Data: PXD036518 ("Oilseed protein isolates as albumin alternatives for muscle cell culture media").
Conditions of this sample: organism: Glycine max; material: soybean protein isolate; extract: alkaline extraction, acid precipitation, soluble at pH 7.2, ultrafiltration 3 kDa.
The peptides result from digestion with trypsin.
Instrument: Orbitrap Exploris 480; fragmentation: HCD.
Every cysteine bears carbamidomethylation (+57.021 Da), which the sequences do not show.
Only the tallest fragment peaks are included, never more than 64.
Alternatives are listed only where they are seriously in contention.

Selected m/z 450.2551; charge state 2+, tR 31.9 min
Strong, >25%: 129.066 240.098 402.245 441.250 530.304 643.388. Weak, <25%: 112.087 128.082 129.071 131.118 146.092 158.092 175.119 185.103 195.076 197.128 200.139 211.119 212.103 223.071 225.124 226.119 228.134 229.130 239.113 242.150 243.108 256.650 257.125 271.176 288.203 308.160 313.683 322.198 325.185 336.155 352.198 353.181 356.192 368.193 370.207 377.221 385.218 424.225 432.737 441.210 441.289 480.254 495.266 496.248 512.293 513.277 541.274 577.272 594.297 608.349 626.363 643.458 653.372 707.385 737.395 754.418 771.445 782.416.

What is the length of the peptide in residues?
Residue count: 7.

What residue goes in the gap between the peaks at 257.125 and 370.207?
The gap equals 113.082 and corresponds to leucine or isoleucine (L/I), which has a residue mass of 113.084.

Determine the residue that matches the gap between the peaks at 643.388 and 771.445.
The interval measures 128.057 and matches glutamine (Q), residue mass 128.059.

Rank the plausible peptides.
QQLQNLR
Confidence: confident, 99%

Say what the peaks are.
175.119 y1+, 288.203 y2+, 402.245 y3+, 530.304 y4+, 643.388 y5+, 322.198 y5++, 771.445 y6+, 257.125 b2+, 370.207 b3+, 158.092 y1-NH3+, 271.176 y2-NH3+, 385.218 y3-NH3+, 512.293 y4-H2O+, 513.277 y4-NH3+, 626.363 y5-NH3+, 313.683 y5-NH3++, 754.418 y6-NH3+, 239.113 b2-H2O+, 240.098 b2-NH3+, 352.198 b3-H2O+, 353.181 b3-NH3+, 480.254 b4-H2O+, 594.297 b5-H2O+, 707.385 b6-H2O+, 229.130 a2+, 441.250 precursor-H2O++, 200.139 int(NL-CO), 228.134 int(NL), 242.150 int(QL), 243.108 int(QN), 356.192 int(LQN), 112.087 immonium R-NH3

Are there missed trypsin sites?
The peptide contains none.

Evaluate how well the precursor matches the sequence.
Theory gives m/z 450.2565; the error is then -3.1 ppm.